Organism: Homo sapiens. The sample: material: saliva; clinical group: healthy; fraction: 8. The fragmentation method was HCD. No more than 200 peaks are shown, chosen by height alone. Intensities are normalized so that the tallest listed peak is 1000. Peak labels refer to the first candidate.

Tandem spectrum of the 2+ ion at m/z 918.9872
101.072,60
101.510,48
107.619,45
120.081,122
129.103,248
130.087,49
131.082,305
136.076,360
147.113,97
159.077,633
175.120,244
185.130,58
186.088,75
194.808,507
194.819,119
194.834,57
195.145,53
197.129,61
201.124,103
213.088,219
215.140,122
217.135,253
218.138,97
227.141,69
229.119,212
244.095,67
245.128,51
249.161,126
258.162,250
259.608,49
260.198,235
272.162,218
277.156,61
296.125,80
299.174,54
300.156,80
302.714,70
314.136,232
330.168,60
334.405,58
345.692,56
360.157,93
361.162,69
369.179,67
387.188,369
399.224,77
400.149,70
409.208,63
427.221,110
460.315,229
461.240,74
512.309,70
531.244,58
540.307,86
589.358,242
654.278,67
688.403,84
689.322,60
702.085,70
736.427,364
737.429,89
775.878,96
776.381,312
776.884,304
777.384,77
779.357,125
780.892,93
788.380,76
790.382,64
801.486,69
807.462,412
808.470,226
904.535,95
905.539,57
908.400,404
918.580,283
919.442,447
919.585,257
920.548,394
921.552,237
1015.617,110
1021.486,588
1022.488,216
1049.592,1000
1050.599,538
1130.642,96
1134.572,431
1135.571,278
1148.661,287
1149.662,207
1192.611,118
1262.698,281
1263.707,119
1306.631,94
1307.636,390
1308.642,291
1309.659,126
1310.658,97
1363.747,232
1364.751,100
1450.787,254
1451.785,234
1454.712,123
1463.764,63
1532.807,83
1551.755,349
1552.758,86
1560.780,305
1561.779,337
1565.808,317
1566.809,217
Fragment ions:
120.081	immonium F
129.103	y1-18
130.087	y1-17
131.082	a2
147.113	y1
159.077	b2
260.198	y2
272.162	b3
300.156	ALD internal
330.168	ETV internal
369.179	b4-18
387.188	b4
460.315	y4
461.240	ELAF internal
589.358	y5
736.427	y6
737.429	y6 M+1
788.380	b8
807.462	y7
808.470	y7 M+1
1049.592	y9
1050.599	y9 M+1
1130.642	y10-18
1148.661	y10
1149.662	y10 M+1
1262.698	y11
1263.707	y11 M+1
1363.747	y12
1364.751	y12 M+1
1450.787	y13
1451.785	y13 M+1
1565.808	y14
1566.809	y14 M+1
Candidate sequences:
1) SALDSTNVELAFETVLK - 0.99
Mods: none | Protein: Ras-related protein Rab-25 (RAB25, P57735) | Location: 155-171 | Protein's organism: Homo sapiens | Neutral mass: 1835.960 Da | Order not shown by the fragments: S1-A2, E9-L10, T14-V15